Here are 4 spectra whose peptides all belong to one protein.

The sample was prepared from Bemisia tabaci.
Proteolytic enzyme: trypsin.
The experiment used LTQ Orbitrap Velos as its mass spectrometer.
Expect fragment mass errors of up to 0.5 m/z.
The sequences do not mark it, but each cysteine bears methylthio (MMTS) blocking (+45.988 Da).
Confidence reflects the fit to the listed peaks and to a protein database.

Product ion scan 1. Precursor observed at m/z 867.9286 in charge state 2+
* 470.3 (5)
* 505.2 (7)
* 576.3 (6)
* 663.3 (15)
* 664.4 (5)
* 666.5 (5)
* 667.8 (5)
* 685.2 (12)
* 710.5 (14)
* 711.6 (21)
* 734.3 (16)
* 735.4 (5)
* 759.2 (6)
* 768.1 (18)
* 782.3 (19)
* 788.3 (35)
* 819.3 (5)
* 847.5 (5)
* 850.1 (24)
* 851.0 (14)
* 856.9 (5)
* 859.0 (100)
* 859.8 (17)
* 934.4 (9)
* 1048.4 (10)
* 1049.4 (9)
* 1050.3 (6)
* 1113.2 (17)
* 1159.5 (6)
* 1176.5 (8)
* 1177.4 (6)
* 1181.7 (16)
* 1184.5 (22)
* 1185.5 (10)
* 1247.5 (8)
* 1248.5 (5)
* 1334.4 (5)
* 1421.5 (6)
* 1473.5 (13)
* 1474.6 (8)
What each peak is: 505.2 y4 | 576.3 y5 +A | 663.3 y6 +S | 734.3 y7 +A | 847.5 y8 +L | 934.4 y9 +S | 1048.4 y10 +N | 1176.5 y11 +Q | 1247.5 y12 +A | 667.8 y13(2+) +S | 1421.5 y14 +S | 711.6 y14(2+) | 768.1 y15(2+) +L | 1473.5 b15 | 859.0 prec-18(2+) | 664.4 y6 isotope | 735.4 y7 isotope | 1177.4 y11 isotope | 1248.5 y12 isotope | 1474.6 b15 isotope
Top hit: EALSSAQNSLASAKDDK (0.99)

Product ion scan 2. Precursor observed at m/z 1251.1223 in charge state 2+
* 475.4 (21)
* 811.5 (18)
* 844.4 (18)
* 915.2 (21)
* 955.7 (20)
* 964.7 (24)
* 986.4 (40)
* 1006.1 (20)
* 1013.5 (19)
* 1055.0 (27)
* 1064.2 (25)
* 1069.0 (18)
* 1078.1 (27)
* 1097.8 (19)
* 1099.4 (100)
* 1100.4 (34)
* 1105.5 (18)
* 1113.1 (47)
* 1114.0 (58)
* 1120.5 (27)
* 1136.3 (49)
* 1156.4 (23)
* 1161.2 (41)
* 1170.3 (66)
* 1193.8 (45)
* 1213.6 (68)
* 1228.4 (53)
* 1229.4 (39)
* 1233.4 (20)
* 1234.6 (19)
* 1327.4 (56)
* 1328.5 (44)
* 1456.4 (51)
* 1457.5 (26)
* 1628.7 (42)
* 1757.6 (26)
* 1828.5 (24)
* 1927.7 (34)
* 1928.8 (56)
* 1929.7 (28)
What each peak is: 475.4 y5 | 1136.3 y22(2+) | 1193.8 y23(2+) +D | 844.4 b7 | 915.2 b8 +A | 986.4 b9 +A | 1099.4 b10 +I | 1228.4 b11 +E | 1327.4 b12 +V | 1456.4 b13 +E | 1628.7 b15 +TA | 1757.6 b16 +E | 1828.5 b17 +A | 1927.7 b18 +V | 964.7 b18(2+) | 1078.1 b20(2+) +VQ | 1170.3 b22(2+) +AI | 1213.6 b23(2+) +S | 1156.4 y12-18 | 1069.0 b20-18(2+) | 1100.4 b10 isotope | 1229.4 b11 isotope | 1328.5 b12 isotope | 1457.5 b13 isotope
Top hit: DDKERAEAAIEVETAEAVVQAISG (0.99)

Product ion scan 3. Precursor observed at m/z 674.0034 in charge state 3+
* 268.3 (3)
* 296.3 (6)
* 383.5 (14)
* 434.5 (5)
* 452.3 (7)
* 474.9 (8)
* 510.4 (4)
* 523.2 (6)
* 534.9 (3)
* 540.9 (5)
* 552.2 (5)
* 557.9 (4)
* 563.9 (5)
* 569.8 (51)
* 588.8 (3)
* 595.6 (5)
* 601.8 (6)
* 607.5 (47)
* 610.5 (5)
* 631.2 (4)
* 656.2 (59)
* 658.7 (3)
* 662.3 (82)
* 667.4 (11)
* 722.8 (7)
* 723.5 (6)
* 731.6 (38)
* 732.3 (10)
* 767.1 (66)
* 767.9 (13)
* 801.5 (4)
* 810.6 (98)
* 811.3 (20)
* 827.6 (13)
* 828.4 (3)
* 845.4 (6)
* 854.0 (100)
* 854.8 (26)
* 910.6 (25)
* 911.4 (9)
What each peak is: 662.3 y5 | 474.9 y8(2+) +SAK | 510.4 y9(2+) +A | 610.5 y11(2+) +SL | 667.4 y12(2+) +N | 731.6 y13(2+) +Q | 767.1 y14(2+) +A | 810.6 y15(2+) +S | 854.0 y16(2+) +S | 569.8 y16(3+) | 910.6 y17(2+) +L | 607.5 y17(3+)
Top hit: EALSSAQNSLASAKDDKER (0.99)

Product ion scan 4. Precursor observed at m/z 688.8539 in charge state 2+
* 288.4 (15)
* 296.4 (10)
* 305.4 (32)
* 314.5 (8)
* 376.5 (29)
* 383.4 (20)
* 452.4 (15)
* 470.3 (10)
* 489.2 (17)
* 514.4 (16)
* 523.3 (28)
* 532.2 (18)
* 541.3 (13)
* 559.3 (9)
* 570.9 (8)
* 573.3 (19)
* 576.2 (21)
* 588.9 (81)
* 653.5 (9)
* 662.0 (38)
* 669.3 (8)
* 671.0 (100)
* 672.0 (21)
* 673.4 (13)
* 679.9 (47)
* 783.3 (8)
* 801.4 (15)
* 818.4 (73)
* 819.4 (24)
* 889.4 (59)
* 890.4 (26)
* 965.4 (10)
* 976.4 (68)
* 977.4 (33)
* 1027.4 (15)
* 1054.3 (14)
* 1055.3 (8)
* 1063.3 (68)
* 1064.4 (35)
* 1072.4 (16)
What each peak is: 489.2 y5 | 576.2 y6 +S | 818.4 y8 +QN | 889.4 y9 +A | 976.4 y10 +S | 1063.3 y11 +S | 532.2 y11(2+) | 588.9 y12(2+) +L | 559.3 b6 | 1072.4 b11 | 470.3 b5-18 | 541.3 b6-18 | 669.3 b7-18 | 783.3 b8-18 | 1054.3 b11-18 | 801.4 b8 or y8-17 | 679.9 prec-18(2+) | 819.4 y8 isotope | 890.4 y9 isotope | 977.4 y10 isotope | 1055.3 b11-18 isotope | 1064.4 y11 isotope
Top hit: EALSSAQNSLASAK (0.99)

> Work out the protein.
F-ATPase delta subunit (BEMITA_LOCUS11406, A0A9P0AJM8).

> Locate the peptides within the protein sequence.
EALSSAQNSLASAK (126-139), EALSSAQNSLASAKDDK (126-142), EALSSAQNSLASAKDDKER (126-144), DDKERAEAAIEVETAEAVVQAISG (140-163).

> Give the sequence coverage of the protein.
Covered: 38 of 163 residues = 23%.